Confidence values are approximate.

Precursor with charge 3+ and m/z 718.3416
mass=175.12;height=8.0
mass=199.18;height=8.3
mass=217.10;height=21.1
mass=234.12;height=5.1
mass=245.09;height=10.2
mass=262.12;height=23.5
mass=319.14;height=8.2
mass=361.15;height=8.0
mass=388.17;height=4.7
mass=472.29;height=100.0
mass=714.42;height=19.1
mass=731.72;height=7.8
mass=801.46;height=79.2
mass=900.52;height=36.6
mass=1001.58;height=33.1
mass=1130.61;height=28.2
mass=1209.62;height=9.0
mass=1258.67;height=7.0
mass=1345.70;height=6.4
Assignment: FNGSSEDASQETVSK(+114.04)PSLR, probability 99%
Share of listed intensity explained: 86%; Protein: DNA replication licensing factor MCM6 (Mcm6, P97311); Species: Mus musculus; Observed mass: 2152.003 Da; Order not shown by the fragments: F1-N2, S4-A8, P16-L18
Assignments: y1 175.12, y4 472.29, y5 714.42, y6 801.46, y7 900.52, y8 1001.58, y9 1130.61, y10 1258.67, y11 1345.70, b2 262.12, b3 319.14, b2-NH3 245.09, a2 234.12

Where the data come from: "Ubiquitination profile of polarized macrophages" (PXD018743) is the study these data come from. The sample analysed here came from Mus musculus. Experimental condition: material: macrophages; treatment: vehicle (PBS); extract: K-ε-GG ubiquitin remnant peptide enrichment. The digestion used trypsin. Note that the data were acquired on Q Exactive with HCD fragmentation.